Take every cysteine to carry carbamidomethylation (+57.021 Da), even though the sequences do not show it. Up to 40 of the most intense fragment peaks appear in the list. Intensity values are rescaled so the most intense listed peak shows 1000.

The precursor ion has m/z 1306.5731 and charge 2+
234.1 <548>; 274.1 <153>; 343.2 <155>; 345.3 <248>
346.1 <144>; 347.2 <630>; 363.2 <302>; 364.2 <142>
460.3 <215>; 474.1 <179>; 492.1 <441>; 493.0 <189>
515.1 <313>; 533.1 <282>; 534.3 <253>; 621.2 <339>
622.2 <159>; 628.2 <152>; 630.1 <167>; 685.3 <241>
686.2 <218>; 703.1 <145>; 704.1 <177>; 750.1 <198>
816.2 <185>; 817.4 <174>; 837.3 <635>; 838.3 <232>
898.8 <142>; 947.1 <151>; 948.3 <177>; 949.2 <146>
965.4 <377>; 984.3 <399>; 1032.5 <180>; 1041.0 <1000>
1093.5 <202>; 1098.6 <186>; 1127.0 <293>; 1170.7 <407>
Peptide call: SVSSGDLGIDTDEDQKQSEEEESK
Match confidence: very strong, 99%
Chemical formula: C103H166N28O51
Calculated mass: 2611.1257 Da
Error: +2.3 ppm
Backbone bonds with an ion: 13 of 23
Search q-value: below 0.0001
Residues the ladder does not order: S1-S3, S4-D6, G8-I9, D10-T11, D12-Q15, S23-K24
Ions assigned:
- y_2, 234.1
- b_3, 274.1
- b_4-H2O, 343.2
- y_3, 363.2
- y_4, 492.1
- y_4 iso1, 493.0
- b_6-H2O, 515.1
- b_6, 533.1
- y_5, 621.2
- y_5 iso1, 622.2
- b_8-H2O, 685.3
- y_6, 750.1
- y_7, 837.3
- y_7 iso1, 838.3
- y_15++, 898.8
- y_8-NH3, 948.3
- y_8, 965.4
- y_17++, 984.3
- b_11, 1032.5
- y_18++, 1041.0
- y_9, 1093.5

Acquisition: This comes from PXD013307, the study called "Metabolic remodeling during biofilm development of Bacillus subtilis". The material is from Bacillus subtilis subsp. subtilis NCIB 3610 = ATCC 6051 = DSM 10. The sample: strain: NCIB 3610; material: pellicle biofilm cells; time: 28 h. Protein cleavage by trypsin. Fragmentation used: HCD. Fragments were measured at unit resolution, so match them within 0.5 m/z.